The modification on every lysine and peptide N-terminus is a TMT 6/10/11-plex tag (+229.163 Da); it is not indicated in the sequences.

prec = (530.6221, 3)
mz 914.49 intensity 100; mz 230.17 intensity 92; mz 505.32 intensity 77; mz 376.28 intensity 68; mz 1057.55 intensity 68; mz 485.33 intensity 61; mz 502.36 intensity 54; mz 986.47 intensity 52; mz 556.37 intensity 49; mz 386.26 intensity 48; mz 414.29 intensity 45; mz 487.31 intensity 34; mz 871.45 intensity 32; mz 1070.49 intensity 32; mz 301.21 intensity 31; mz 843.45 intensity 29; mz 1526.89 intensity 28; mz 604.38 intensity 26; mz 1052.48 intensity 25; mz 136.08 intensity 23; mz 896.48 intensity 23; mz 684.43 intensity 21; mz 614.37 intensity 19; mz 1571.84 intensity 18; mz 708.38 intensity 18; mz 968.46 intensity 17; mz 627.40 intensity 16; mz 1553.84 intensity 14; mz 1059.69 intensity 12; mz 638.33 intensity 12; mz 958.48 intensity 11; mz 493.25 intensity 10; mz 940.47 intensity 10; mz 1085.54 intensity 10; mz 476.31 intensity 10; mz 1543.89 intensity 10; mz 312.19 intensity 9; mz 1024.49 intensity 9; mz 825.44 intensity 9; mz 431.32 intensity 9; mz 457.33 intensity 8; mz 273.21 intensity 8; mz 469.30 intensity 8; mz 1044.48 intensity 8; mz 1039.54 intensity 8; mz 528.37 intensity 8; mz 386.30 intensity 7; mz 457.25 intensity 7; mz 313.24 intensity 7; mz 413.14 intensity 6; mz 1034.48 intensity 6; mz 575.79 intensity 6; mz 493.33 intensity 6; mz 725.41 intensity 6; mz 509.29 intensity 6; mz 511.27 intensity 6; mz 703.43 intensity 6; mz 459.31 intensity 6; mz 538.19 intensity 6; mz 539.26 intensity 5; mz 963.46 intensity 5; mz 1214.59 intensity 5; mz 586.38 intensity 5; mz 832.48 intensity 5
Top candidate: ALAAAGYDVEK with an aluminium ion in place of three protons (+23.958 Da) (unlocalised) (90%)
Observed mass: 1588.844 Da
Ion assignments: 136.08 Y immonium, 230.17 tag ion, 273.21 a1, 301.21 b1, 376.28 y1, 386.30 a2, 414.29 b2, 457.33 a3, 485.33 b3, 487.31 y2-H2O, 505.32 y2, 528.37 a4, 556.37 b4, 586.38 y3-H2O, 627.40 b5, 684.43 b6, 958.48 a8, 963.46 y6, 968.46 b8-H2O, 986.47 b8, 1057.55 a9, 1085.54 b9, 1214.59 b10

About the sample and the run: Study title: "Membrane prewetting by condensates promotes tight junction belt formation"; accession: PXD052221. The biological material was derived from Canis lupus familiaris. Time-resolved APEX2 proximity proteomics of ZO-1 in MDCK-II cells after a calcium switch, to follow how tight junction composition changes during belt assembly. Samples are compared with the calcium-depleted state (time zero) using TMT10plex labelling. Digestion of the proteins employed trypsin. The instrument in this experiment was Orbitrap Fusion Lumos.